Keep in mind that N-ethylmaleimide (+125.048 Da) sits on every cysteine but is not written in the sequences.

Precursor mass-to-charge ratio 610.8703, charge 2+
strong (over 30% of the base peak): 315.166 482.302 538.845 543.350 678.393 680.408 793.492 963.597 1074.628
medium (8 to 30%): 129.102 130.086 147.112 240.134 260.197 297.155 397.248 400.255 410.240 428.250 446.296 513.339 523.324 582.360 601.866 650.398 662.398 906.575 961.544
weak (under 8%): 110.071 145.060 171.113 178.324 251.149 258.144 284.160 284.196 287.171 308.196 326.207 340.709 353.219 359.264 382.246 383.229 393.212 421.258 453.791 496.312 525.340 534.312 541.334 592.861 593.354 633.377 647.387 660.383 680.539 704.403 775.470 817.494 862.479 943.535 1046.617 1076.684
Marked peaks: 147.112 (y1+), 260.197 (y2+), 359.264 (y3+), 446.296 (y4+), 543.350 (y5+), 680.408 (y6+), 340.709 (y6++), 793.492 (y7+), 397.248 (y7++), 906.575 (y8+), 453.791 (y8++), 963.597 (y9+), 482.302 (y9++), 1076.684 (y10+), 538.845 (y10++), 582.360 (y11++), 145.060 (b2+), 258.144 (b3+), 315.166 (b4+), 428.250 (b5+), 541.334 (b6+), 678.393 (b7+), 862.479 (b9+), 961.544 (b10+), 1074.628 (b11+), 129.102 (y1-H2O+), 130.086 (y1-NH3+), 525.340 (y5-H2O+), 662.398 (y6-H2O+), 240.134 (b3-H2O+), 297.155 (b4-H2O+), 410.240 (b5-H2O+), 523.324 (b6-H2O+), 660.383 (b7-H2O+), 943.535 (b10-H2O+), 287.171 (a4+), 400.255 (a5+), 513.339 (a6+), 650.398 (a7+), 601.866 (precursor-H2O++), 171.113 (int(LG)), 251.149 (int(LH)), 284.160 (int(PSV)), 284.196 (int(LGI)), 421.258 (int(GILH)), 110.071 (imm(H))
ID: GSLGILHPSVLK (confident, 99%)
Mods: none
Error: -2.3 ppm
Matched intensity: 93%
Neutral mass: 1219.726 Da
Order taken from the database: none

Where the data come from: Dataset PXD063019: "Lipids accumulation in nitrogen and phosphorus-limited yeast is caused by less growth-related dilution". The study covers Yarrowia lipolytica and Rhodotorula toruloides. Recorded for this sample: strain: IFO0880; material: cells; method: label-free data-dependent acquisition, Orbitrap Fusion Lumos. The proteins underwent trypsin digestion. Fragmentation was done with HCD.